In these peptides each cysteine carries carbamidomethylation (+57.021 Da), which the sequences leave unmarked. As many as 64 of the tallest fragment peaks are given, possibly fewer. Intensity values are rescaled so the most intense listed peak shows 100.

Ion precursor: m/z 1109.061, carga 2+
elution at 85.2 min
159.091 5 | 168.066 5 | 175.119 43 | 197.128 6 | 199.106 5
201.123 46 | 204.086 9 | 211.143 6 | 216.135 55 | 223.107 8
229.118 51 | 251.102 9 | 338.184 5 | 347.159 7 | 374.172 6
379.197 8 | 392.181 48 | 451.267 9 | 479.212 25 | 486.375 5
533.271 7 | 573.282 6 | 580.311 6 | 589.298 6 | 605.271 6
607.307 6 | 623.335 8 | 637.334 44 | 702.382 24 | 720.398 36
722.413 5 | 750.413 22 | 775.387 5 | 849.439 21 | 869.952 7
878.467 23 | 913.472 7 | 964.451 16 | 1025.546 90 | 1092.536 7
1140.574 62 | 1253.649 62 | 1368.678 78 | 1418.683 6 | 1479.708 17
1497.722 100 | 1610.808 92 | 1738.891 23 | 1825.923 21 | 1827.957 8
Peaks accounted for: 175.119 [y1 +R], 338.184 [y2 +Y], 451.267 [y3 +L], 580.311 [y4 +E], 637.334 [y5 +G], 750.413 [y6 +I], 878.467 [y7 +Q], 1025.546 [y8 +F], 1140.574 [y9 +D], 1253.649 [y10 +L], 1368.678 [y11 +D], 1497.722 [y12 +E], 1610.808 [y13 +L], 1738.891 [y14 +K], 869.952 [y14++], 1825.923 [y15 +S], 913.472 [y15++], 229.118 [b2 +DL], 392.181 [b3 +Y], 479.212 [b4 +S], 607.307 [b5 +K], 720.398 [b6 +L], 849.439 [b7 +E], 964.451 [b8 +D], 1479.708 [y12-H2O], 374.172 [b3-H2O], 589.298 [b5-H2O], 702.382 [b6-H2O], 201.123 [a2], 216.135 [SK internal], 223.107 [YS-CO internal], 251.102 [YS internal], 379.197 [YSK internal]
Suggested sequence: DLYSKLEDLDFQIGELYR [0.99]
Calculated monoisotopic mass: 2216.1001 Da | Matched intensity: 91% | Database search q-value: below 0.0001 | Order not shown by the fragments: D1-L2

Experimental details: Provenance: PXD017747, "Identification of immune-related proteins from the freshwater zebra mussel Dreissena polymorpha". The sample was prepared from Dreissena polymorpha. For digestion, trypsin was used. MS instrument: Q Exactive HF.